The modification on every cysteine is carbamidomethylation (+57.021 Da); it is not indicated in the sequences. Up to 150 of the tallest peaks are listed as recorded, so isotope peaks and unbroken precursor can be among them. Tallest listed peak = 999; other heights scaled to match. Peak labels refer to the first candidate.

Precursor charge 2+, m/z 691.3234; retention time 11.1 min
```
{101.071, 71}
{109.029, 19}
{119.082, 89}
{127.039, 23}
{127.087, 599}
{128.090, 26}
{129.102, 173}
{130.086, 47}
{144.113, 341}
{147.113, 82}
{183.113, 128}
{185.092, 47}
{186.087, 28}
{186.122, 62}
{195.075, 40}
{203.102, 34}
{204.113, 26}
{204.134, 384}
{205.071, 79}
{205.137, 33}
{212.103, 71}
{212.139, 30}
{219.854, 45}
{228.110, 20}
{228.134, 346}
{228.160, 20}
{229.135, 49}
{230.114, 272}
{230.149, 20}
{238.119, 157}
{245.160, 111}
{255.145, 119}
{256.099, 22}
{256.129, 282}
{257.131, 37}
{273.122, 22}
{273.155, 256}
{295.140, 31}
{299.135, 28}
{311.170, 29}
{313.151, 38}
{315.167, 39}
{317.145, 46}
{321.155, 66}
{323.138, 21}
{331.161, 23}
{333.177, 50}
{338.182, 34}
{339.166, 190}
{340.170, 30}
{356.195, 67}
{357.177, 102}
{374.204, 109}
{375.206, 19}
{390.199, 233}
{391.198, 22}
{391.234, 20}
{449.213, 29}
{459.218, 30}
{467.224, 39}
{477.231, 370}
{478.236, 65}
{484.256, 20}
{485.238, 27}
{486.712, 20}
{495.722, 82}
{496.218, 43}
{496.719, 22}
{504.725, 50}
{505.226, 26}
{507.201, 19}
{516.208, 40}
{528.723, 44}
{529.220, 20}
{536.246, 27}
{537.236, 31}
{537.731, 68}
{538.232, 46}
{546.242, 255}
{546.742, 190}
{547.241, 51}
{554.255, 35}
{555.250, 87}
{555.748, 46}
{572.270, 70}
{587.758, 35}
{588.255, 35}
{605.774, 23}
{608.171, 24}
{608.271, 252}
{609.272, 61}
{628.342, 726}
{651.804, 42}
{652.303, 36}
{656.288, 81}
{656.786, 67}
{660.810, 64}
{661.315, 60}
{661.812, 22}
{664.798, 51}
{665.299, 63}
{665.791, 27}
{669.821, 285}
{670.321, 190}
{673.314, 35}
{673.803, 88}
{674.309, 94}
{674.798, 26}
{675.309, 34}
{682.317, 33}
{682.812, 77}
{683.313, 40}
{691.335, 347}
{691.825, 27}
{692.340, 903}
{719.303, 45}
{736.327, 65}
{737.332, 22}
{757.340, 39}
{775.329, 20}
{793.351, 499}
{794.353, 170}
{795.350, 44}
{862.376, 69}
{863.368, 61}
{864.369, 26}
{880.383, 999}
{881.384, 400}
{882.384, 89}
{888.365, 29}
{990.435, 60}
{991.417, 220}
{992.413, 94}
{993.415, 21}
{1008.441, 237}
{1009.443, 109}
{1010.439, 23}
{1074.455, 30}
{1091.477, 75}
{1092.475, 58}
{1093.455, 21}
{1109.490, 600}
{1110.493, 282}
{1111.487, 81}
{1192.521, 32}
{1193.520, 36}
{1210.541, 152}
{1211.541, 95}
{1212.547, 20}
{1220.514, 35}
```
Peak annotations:
147.113,y(1)
204.134,y(2)
333.177,y(3)
390.199,y(4)
477.231,y(5)
608.271,y(6)
736.327,y(7)
793.351,y(8)
880.383,y(9)
1008.441,y(10)
504.725,y(10)^2
1109.490,y(11)
555.250,y(11)^2
1210.541,y(12)
605.774,y(12)^2
273.155,b(2)
374.204,b(3)
129.102,y(1)-18
130.086,y(1)-17
186.122,y(2)-18
315.167,y(3)-18
459.218,y(5)-18
719.303,y(7)-17
862.376,y(9)-18
990.435,y(10)-18
991.417,y(10)-17
495.722,y(10)-18^2
1091.477,y(11)-18
546.242,y(11)-18^2
1192.521,y(12)-18
1193.520,y(12)-17
255.145,b(2)-18
256.129,b(2)-17
356.195,b(3)-18
357.177,b(3)-17
484.256,b(4)-18
485.238,b(4)-17
572.270,b(5)-17
144.113,a(1)
245.160,a(2)
682.317,prec-18^2
682.812,prec-17^2
185.092,internal-TT-18
186.087,internal-GQ
203.102,internal-TT
212.103,internal-TQ-18
230.114,internal-TQ
273.122,internal-QSG
299.135,internal-TQS-18
313.151,internal-TTQ-18
317.145,internal-TQS
331.161,internal-TTQ
101.071,immonium Q
205.137,y(2) iso1
257.131,b(2)-17 iso1
375.206,b(3) iso1
478.236,y(5) iso1
505.226,y(10)^2 iso1
546.742,y(11)-18^2 iso1
547.241,y(11)-18^2 iso2
555.748,y(11)^2 iso1
609.272,y(6) iso1
683.313,prec-17^2 iso1
737.332,y(7) iso1
794.353,y(8) iso1
795.350,y(8) iso2
881.384,y(9) iso1
882.384,y(9) iso2
992.413,y(10)-17 iso1
993.415,y(10)-17 iso2
1009.443,y(10) iso1
1010.439,y(10) iso2
1092.475,y(11)-18 iso1
1110.493,y(11) iso1
1111.487,y(11) iso2
1211.541,y(12) iso1
1212.547,y(12) iso2
Proposed sequence: K[Carbamyl]TTQSGQMSGEGK 90%
Modifications: carbamylation on K1 | Calculated mass: 1380.6303 Da | Error: +1.4 ppm | Share of listed intensity explained: 61% | Species: Homo sapiens | Precursor neutral mass: 1380.632 Da

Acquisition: Sample from Homo sapiens. Sample conditions: treatment: bait: biotinylated LINC00955 RNA probe. Enzymatic digestion was performed using trypsin. Recorded with HCD fragmentation (instrument: Q Exactive HF).